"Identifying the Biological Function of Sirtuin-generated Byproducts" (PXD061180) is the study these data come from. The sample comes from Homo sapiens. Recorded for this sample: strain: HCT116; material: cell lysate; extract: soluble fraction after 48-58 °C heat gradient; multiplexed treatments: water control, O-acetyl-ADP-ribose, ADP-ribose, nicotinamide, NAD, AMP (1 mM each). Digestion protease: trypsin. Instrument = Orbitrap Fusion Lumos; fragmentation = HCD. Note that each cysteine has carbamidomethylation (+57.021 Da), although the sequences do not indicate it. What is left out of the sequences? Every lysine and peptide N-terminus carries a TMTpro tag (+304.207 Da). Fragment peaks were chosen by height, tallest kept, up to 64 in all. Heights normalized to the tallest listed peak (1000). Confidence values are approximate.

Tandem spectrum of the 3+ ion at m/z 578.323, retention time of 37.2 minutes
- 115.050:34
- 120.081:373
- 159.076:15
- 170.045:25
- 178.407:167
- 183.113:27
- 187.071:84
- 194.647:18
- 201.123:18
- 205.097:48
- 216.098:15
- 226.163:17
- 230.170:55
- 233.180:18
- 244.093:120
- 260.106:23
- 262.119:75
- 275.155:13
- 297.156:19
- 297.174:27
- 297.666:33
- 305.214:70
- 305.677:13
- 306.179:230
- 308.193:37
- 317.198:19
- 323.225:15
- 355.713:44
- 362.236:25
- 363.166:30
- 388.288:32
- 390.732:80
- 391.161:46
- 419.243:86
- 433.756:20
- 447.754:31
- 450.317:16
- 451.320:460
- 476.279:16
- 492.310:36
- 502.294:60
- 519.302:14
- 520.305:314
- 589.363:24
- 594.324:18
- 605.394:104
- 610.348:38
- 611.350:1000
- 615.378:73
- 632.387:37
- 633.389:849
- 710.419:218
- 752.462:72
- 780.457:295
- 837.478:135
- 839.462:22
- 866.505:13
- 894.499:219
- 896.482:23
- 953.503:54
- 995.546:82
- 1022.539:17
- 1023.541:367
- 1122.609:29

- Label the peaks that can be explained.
  451.320 y1, 226.163 y1^2+, 611.350 y2, 306.179 y2^2+, 710.419 y3, 355.713 y3^2+, 839.462 y4, 896.482 y5, 953.503 y6, 362.236 b1, 520.305 b3, 633.389 b4, 780.457 b5, 837.478 b6, 894.499 b7, 1023.541 b8, 1122.609 b9, 594.324 y2-17, 297.666 y2-17^2+, 502.294 b3-18, 615.378 b4-18, 492.310 a3, 605.394 a4, 752.462 a5, 866.505 a7, 995.546 a8, 115.050 int. GG, 159.076 int. GT, 187.071 int. GE, 205.097 int. FG, 244.093 int. GGE, 260.106 int. VC, 262.119 int. FGG, 391.161 int. FGGE, 120.081 immonium F, 305.214 tag ion

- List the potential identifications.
  * GGTLFGGEVCK 0.99

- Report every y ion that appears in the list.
  y1, y2, y3, y4, y5 and y6.